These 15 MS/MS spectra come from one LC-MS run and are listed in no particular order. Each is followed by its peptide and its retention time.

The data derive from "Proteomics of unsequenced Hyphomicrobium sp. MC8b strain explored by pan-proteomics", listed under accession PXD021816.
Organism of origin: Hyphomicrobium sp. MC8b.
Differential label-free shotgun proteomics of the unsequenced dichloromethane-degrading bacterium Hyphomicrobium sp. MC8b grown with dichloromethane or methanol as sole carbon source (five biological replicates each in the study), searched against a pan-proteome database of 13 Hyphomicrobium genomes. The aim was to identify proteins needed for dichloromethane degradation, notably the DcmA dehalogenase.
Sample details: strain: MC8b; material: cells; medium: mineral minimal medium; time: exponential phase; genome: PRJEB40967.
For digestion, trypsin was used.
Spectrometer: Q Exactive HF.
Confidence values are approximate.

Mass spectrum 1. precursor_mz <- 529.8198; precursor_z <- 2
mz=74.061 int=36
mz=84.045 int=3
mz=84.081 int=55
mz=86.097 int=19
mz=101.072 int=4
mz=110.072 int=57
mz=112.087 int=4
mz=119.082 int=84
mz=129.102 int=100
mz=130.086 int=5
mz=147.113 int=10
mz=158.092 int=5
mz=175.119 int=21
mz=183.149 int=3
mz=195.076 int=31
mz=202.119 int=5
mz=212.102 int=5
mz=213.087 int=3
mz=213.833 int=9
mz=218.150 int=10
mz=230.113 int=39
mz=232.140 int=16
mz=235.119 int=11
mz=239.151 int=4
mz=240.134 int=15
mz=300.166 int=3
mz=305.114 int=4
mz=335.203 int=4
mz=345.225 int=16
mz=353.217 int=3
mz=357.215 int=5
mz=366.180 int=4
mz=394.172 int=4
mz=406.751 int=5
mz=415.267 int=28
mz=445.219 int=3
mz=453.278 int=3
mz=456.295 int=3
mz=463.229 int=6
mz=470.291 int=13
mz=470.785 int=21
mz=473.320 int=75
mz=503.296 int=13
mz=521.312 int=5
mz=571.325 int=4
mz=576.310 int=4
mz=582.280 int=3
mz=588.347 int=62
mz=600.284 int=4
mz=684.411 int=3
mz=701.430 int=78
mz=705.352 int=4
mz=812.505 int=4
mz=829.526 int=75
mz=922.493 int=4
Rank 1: TQKLDKLGR
Match probability: 99%
Ions assigned:
y1	175.119
y2	232.140
y3	345.225
y4	473.320
y5	588.347
y6	701.430
y7	829.526
y7^2	415.267
b2	230.113
y1-NH3	158.092
y4-NH3	456.295
y5-NH3	571.325
y6-NH3	684.411
y7-NH3	812.505
y7-NH3^2	406.751
y8-H2O^2	470.291
y8-NH3^2	470.785
b2-H2O	212.102
b2-NH3	213.087
b4-H2O	453.278
a1	74.061
a2	202.119
internal KLD	357.215
imm. Q-NH3	84.045
imm. K-NH3	84.081
imm. L/I	86.097
imm. Q	101.072
imm. R-NH3	112.087
RT: 9.8 min

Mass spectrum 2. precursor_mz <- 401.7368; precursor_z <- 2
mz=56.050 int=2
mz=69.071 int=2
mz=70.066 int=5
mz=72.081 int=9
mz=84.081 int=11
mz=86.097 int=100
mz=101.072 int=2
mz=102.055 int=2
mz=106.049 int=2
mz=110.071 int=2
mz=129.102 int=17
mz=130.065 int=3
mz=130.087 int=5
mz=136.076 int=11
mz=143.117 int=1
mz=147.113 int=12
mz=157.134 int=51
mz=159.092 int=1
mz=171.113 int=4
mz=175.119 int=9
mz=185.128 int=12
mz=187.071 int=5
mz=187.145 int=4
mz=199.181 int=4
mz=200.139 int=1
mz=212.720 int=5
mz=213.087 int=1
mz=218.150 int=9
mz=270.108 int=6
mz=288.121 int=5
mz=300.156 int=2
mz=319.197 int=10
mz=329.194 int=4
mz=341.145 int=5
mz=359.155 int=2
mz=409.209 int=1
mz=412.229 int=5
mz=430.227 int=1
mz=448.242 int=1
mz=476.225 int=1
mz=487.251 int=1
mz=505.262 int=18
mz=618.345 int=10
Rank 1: ALIGETAK
Match probability: 99%
Ions assigned:
y1	147.113
y2	218.150
y3	319.197
y4	448.242
y5	505.262
y6	618.345
b2	185.128
y1-H2O	129.102
y1-NH3	130.087
y2-H2O	200.139
y4-H2O	430.227
y5-H2O	487.251
a2	157.134
internal IG-CO	143.117
internal IG	171.113
internal GE	187.071
internal GET-H2O	270.108
internal GET	288.121
internal IGE	300.156
internal GETA	359.155
imm. K-NH3	84.081
imm. L/I	86.097
imm. E	102.055
RT: 21.9 min

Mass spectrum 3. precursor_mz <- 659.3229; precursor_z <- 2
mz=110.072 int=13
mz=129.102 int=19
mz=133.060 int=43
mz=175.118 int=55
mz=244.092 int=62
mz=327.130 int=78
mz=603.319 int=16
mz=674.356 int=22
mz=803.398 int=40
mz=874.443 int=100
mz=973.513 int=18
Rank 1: DQTVAEATGQAAR
Match probability: 99%
Ions assigned:
y1	175.118
y6	603.319
y7	674.356
y8	803.398
y9	874.443
b2	244.092
b3-H2O	327.130
RT: 23.4 min

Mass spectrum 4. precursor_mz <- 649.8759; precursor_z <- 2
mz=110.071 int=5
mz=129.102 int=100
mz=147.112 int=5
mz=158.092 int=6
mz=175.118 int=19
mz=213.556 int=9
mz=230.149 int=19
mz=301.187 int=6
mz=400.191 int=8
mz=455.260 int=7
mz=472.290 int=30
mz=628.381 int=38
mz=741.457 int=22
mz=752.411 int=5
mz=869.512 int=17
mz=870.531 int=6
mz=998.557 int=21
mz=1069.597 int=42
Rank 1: TKAEQLGVPISR
Match probability: 99%
Ions assigned:
y1	175.118
y4	472.290
y6	628.381
y7	741.457
y8	869.512
y9	998.557
y10	1069.597
b2	230.149
b3	301.187
y1-NH3	158.092
y4-NH3	455.260
RT: 30.9 min

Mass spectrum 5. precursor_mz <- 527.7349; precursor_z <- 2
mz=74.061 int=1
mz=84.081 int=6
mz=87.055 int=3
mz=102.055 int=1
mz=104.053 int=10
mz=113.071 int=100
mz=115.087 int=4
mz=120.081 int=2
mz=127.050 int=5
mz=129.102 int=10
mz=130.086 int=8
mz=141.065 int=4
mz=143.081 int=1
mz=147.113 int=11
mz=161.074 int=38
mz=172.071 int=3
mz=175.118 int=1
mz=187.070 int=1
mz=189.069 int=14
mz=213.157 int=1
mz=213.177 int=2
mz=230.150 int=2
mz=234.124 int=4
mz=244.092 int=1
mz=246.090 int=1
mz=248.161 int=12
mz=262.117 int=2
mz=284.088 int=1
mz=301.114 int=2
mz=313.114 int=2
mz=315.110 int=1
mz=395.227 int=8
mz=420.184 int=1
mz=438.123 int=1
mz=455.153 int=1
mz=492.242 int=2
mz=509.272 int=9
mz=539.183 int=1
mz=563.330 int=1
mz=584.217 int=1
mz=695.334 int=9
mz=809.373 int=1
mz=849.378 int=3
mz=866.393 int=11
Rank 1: GMGNGENFTK
Match probability: 99%
Ions assigned:
y1	147.113
y2	248.161
y3	395.227
y4	509.272
y6	695.334
y7	809.373
y8	866.393
b2	189.069
b3	246.090
y1-H2O	129.102
y1-NH3	130.086
y2-H2O	230.150
y4-NH3	492.242
y8-NH3	849.378
a2	161.074
internal GN	172.071
internal GE	187.070
internal NF-CO	234.124
internal EN	244.092
internal NF	262.117
internal NGE	301.114
imm. T	74.061
imm. K-NH3	84.081
imm. N	87.055
imm. E	102.055
imm. M	104.053
imm. F	120.081
RT: 20.7 min

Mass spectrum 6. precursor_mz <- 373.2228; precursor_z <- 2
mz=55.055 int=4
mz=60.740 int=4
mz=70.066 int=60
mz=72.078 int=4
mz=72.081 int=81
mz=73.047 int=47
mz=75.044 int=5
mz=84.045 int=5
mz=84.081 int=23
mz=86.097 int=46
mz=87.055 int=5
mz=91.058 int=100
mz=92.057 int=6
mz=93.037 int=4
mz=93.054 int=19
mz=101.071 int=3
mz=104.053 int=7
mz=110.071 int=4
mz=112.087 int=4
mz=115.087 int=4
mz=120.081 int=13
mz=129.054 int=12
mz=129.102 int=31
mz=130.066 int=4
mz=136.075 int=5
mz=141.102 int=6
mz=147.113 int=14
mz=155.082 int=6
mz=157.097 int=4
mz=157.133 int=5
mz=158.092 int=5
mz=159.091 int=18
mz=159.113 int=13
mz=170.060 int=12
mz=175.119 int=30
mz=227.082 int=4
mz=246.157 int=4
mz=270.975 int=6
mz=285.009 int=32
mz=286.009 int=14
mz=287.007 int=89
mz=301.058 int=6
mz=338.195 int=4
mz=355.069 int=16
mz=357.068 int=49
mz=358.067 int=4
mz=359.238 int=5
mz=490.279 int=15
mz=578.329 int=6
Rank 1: VGVMLAR
Match probability: 98%
Ions assigned:
y1	175.119
y2	246.157
y3	359.238
y4	490.279
b2	157.097
y1-NH3	158.092
a2	129.102
imm. V	72.081
imm. L/I	86.097
imm. M	104.053
imm. R-NH3	112.087
RT: 34.0 min

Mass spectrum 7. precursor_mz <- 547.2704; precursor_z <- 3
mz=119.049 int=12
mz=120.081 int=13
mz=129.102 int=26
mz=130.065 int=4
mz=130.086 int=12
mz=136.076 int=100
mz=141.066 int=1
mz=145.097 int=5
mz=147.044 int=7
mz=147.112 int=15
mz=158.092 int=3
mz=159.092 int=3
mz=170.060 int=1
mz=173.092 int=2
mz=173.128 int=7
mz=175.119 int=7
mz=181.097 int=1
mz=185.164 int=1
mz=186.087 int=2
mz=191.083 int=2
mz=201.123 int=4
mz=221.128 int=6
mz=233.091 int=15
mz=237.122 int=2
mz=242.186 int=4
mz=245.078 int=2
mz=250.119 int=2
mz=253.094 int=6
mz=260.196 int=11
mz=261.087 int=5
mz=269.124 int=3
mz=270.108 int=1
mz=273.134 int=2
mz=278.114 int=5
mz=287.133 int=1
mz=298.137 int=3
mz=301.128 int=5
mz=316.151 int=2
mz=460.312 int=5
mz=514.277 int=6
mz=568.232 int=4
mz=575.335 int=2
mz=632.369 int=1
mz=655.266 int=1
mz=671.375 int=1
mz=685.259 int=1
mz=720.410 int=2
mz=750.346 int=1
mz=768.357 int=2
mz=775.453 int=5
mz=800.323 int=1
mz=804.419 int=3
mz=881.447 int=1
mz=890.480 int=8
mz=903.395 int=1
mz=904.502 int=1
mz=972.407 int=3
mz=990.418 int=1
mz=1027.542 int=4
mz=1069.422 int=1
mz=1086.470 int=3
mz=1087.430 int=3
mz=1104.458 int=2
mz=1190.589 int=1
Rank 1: YNATYHDSLDSLLK
Match probability: 99%
Ions assigned:
y1	147.112
y2	260.196
y4	460.312
y5	575.335
y7	775.453
y8	890.480
y9	1027.542
y9^2	514.277
y10	1190.589
b2	278.114
y1-H2O	129.102
y1-NH3	130.086
y2-H2O	242.186
b2-NH3	261.087
a2	250.119
internal AT-CO	145.097
internal NA-CO	158.092
internal AT	173.092
internal SL-CO	173.128
internal NA	186.087
internal SL	201.123
internal HD	253.094
internal NAT-H2O	269.124
internal YH-CO	273.134
internal NAT	287.133
internal DSL-H2O	298.137
internal YH	301.128
internal DSL	316.151
imm. Y	136.076
RT: 56.5 min

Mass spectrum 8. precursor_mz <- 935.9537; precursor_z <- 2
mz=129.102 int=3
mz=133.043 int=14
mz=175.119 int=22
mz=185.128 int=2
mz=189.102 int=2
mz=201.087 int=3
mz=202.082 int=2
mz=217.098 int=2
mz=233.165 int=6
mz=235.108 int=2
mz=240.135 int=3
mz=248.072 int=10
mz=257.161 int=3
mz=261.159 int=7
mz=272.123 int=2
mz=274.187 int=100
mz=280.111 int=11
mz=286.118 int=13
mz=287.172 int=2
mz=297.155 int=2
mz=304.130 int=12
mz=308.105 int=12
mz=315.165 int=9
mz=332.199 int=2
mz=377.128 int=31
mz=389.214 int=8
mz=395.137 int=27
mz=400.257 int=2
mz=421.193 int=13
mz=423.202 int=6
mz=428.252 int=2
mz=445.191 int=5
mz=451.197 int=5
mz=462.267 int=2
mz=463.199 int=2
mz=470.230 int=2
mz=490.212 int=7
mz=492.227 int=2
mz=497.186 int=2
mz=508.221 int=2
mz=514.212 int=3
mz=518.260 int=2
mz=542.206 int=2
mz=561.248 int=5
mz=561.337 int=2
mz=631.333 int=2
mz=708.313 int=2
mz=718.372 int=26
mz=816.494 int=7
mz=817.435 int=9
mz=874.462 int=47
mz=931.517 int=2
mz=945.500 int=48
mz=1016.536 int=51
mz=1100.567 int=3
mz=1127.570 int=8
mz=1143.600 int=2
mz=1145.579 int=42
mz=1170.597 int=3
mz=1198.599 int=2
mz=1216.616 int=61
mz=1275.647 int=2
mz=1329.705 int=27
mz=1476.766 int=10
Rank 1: FSC[+57.0215]FLAEAAGVSIEDVR
Match probability: 99%
Ions assigned:
y1	175.119
y2	274.187
y3	389.214
y4	518.260
y6	718.372
y7	817.435
y8	874.462
y9	945.500
y10	1016.536
y11	1145.579
y12	1216.616
y13	1329.705
y14	1476.766
b2	235.108
b3	395.137
b4	542.206
y2-NH3	257.161
y11-H2O	1127.570
y12-H2O	1198.599
b2-H2O	217.098
b3-H2O	377.128
b6-H2O	708.313
a4	514.212
internal LA	185.128
internal AE	201.087
internal FL-CO	233.165
internal SC[+57.0215]	248.072
internal FL	261.159
internal AEA	272.123
internal C[+57.0215]F-CO	280.111
internal C[+57.0215]F	308.105
internal AGVS	315.165
internal FLA	332.199
internal C[+57.0215]FL	421.193
internal SIED	445.191
internal C[+57.0215]FLA	492.227
internal SC[+57.0215]FL	508.221
imm. C(cam)	133.043
RT: 81.1 min

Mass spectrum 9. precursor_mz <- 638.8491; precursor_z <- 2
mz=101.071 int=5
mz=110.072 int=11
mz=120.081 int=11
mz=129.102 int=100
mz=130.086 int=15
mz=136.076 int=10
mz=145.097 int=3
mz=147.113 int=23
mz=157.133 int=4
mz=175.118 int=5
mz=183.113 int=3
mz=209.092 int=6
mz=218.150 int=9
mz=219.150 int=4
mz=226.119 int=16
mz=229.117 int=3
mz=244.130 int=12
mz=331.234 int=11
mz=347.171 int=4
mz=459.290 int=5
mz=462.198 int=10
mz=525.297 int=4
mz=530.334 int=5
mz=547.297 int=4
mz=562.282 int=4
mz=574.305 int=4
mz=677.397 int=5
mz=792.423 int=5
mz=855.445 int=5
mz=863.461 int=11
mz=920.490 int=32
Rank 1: LDKGADFAQLAK
Match probability: 99%
Ions assigned:
y1	147.113
y2	218.150
y3	331.234
y4	459.290
y5	530.334
y6	677.397
y7	792.423
y8	863.461
y9	920.490
b2	229.117
y1-H2O	129.102
y1-NH3	130.086
internal FAQ	347.171
internal DFAQ	462.198
imm. Q	101.071
imm. F	120.081
RT: 36.9 min

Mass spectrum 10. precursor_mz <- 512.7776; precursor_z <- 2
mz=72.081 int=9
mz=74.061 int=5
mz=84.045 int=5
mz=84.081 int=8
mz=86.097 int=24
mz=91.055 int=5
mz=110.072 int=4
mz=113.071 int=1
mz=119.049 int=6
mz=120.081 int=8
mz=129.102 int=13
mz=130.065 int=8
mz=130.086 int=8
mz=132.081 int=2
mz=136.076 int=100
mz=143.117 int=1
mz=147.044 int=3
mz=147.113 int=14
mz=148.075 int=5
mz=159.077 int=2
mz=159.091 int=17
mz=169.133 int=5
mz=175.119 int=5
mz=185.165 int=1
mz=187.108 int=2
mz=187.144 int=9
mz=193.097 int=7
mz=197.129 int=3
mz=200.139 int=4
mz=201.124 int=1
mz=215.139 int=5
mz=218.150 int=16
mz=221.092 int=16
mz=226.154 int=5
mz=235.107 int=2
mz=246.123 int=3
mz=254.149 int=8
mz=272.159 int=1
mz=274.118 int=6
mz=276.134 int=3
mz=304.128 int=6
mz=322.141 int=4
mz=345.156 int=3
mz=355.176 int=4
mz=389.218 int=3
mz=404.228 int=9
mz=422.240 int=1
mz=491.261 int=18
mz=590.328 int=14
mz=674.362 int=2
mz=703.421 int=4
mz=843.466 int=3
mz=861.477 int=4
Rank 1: YGTLVSWAK
Match probability: 99%
Ions assigned:
y1	147.113
y2	218.150
y3	404.228
y4	491.261
y5	590.328
y8	861.477
b2	221.092
b3	322.141
y1-H2O	129.102
y1-NH3	130.086
y2-H2O	200.139
y2-NH3	201.124
y8-H2O	843.466
y8-H2O^2	422.240
b3-H2O	304.128
a2	193.097
internal GT	159.077
internal VS	187.108
internal TL-CO	187.144
internal TL-H2O	197.129
internal TL	215.139
internal SW-CO	246.123
internal GTL-H2O	254.149
internal GTL	272.159
internal SW	274.118
internal SWA	345.156
imm. V	72.081
imm. T	74.061
imm. K-NH3	84.081
imm. L/I	86.097
imm. Y	136.076
imm. W	159.091
RT: 53.8 min

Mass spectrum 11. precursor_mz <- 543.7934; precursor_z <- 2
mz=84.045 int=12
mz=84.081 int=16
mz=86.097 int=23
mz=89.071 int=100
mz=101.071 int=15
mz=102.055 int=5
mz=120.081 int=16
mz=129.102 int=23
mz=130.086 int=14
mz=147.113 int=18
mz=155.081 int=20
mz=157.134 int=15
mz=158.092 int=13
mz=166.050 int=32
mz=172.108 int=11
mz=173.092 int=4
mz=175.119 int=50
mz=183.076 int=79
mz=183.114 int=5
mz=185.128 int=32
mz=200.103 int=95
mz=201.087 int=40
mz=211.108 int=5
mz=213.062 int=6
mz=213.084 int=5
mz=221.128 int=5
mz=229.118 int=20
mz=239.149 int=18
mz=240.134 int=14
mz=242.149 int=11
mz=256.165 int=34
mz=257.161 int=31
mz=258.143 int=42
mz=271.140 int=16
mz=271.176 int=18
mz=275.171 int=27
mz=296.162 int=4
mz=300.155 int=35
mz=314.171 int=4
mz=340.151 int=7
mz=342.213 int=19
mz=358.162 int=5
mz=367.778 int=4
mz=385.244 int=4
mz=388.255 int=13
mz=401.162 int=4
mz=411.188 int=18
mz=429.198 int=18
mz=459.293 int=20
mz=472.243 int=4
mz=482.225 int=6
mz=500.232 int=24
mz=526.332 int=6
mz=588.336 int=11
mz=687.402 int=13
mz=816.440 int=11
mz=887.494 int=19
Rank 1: AQAEVEAIQK
Match probability: 99%
Ions assigned:
y1	147.113
y2	275.171
y3	388.255
y4	459.293
y5	588.336
y6	687.402
y7	816.440
b2	200.103
b3	271.140
y1-H2O	129.102
y1-NH3	130.086
y2-H2O	257.161
y2-NH3	258.143
b2-NH3	183.076
b5-NH3	482.225
a2	172.108
internal EAI-H2O	296.162
internal AEV	300.155
internal EAI	314.171
internal EVE-H2O	340.151
internal EVE	358.162
internal AEVE	429.198
imm. E-H2O	84.045
imm. K-NH3	84.081
imm. L/I	86.097
imm. Q	101.071
imm. E	102.055
RT: 21.6 min

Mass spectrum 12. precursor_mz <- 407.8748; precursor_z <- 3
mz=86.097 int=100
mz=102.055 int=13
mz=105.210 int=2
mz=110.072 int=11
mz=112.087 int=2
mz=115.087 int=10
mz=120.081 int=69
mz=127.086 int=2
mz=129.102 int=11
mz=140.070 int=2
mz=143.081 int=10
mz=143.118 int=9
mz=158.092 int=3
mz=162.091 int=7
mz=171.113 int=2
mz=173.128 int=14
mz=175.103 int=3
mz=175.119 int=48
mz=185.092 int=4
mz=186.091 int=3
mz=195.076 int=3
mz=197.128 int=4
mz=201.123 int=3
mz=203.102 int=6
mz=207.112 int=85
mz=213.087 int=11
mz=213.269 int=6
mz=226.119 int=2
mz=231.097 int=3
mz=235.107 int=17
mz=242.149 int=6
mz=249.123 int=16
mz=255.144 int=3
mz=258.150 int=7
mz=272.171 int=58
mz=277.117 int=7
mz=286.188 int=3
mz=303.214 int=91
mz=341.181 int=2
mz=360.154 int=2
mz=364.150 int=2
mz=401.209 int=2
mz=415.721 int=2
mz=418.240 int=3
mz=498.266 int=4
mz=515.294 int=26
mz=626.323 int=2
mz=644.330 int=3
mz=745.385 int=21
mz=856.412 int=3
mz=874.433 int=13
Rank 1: ISFETEPDKR
Match probability: 99%
Ions assigned:
y1	175.119
y2	303.214
y3	418.240
y4	515.294
y4^2	258.150
y5	644.330
y6	745.385
y7	874.433
b2	201.123
y1-NH3	158.092
y2-NH3	286.188
y3-NH3	401.209
y4-NH3	498.266
y5-H2O	626.323
y7-H2O	856.412
a2	173.128
internal PD-CO	185.092
internal ET-CO	203.102
internal SF-CO	207.112
internal PD	213.087
internal ET	231.097
internal SF	235.107
internal FE-CO	249.123
internal FE	277.117
internal PDK	341.181
internal SFE	364.150
imm. L/I	86.097
imm. E	102.055
imm. R-NH3	112.087
imm. F	120.081
RT: 26.2 min

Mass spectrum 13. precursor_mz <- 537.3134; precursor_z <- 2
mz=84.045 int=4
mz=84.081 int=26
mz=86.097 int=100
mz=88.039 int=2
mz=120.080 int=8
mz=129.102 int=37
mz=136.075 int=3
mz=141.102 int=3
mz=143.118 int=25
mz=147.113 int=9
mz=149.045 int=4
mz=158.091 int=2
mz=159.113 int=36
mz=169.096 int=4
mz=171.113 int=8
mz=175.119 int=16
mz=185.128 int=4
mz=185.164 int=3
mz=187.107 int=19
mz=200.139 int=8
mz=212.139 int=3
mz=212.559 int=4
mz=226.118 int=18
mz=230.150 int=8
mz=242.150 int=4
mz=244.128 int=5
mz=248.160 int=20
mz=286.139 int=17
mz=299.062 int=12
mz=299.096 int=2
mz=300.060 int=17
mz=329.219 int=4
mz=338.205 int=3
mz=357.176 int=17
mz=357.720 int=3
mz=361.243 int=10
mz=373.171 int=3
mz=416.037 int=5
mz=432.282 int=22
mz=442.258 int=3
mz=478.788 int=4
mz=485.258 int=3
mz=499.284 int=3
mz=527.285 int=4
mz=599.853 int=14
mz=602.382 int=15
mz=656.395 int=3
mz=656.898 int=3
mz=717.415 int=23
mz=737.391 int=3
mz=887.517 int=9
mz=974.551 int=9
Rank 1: VSGIDGIALTK
Match probability: 99%
Ions assigned:
y1	147.113
y2	248.160
y3	361.243
y4	432.282
y6	602.382
y7	717.415
y9	887.517
y10	974.551
b2	187.107
b3	244.128
y1-H2O	129.102
y2-H2O	230.150
b2-H2O	169.096
b3-H2O	226.118
a2	159.113
internal GI-CO	143.118
internal GI	171.113
internal IA	185.128
internal GIA	242.150
internal GID	286.139
internal DGIA	357.176
internal SGID	373.171
imm. K-NH3	84.081
imm. L/I	86.097
imm. D	88.039
RT: 53.9 min

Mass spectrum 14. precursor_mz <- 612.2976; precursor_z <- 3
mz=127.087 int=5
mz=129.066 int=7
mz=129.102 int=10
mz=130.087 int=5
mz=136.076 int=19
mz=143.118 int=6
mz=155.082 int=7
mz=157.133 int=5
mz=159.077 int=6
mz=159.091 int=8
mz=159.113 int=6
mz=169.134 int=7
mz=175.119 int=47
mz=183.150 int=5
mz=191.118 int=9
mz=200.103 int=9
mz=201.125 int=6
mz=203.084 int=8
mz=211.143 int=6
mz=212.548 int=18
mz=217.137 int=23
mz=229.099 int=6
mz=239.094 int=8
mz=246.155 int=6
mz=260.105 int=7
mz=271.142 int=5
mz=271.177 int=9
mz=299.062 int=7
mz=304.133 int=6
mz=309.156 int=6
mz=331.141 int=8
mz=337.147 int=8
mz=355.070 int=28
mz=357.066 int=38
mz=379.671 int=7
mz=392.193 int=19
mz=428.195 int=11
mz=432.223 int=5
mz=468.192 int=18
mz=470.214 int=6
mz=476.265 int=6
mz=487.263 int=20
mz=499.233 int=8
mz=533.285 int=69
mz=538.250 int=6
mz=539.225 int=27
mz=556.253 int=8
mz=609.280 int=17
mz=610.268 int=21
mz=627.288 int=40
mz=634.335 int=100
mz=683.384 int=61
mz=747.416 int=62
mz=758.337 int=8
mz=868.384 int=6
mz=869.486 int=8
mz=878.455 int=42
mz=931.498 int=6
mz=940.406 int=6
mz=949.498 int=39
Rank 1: QAGPMAAMQAMLTGGMIR
Match probability: 99%
Ions assigned:
y1	175.119
y4	476.265
y5	533.285
y6	634.335
y7	747.416
y8	878.455
y9	949.498
b2	200.103
b6	556.253
b7	627.288
b8	758.337
y2-NH3	271.177
y6-NH3^2	309.156
y9-H2O	931.498
b4-NH3	337.147
b5-NH3	468.192
b6-H2O	538.250
b6-NH3	539.225
b7-H2O	609.280
b7-NH3	610.268
b9-H2O	868.384
b10-NH3	940.406
internal GP-CO	127.087
internal AG	129.066
internal GP	155.082
internal TG	159.077
internal MA	203.084
internal PM	229.099
internal MQ	260.105
internal AMQ	331.141
RT: 85.2 min

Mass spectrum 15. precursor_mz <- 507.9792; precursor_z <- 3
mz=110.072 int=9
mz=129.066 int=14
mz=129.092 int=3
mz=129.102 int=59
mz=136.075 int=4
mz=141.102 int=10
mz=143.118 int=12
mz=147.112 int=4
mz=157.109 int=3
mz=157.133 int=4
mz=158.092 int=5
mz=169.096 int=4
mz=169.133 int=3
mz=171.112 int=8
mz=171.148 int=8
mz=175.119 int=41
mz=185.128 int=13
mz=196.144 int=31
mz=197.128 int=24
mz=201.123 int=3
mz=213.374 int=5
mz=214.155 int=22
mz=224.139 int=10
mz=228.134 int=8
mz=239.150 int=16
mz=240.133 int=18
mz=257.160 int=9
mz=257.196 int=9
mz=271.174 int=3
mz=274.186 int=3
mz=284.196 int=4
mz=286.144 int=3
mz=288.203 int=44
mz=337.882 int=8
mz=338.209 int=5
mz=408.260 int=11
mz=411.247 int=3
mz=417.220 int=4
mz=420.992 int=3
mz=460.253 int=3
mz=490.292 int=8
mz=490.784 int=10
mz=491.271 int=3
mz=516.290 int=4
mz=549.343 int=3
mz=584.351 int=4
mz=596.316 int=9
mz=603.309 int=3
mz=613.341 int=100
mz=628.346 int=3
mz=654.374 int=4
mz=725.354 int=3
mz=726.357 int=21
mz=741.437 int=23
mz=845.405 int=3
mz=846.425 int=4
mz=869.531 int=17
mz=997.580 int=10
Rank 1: QLLAVQKKPVNQR
Match probability: 99%
Ions assigned:
y1	175.119
y3	417.220
y4	516.290
y5	613.341
y6	741.437
y7	869.531
y8	997.580
y10^2	584.351
y1-H2O	157.109
y1-NH3	158.092
y5-NH3	596.316
y8-NH3^2	490.784
b2-H2O	224.139
b3-NH3	338.209
b4-H2O	408.260
a2	214.155
internal AV-CO	143.118
internal LA-CO	157.133
internal PV-CO	169.133
internal AV	171.112
internal LA	185.128
internal PV	197.128
internal VQ	228.134
internal QK	257.160
internal KK	257.196
internal LAV	284.196
RT: 14.6 min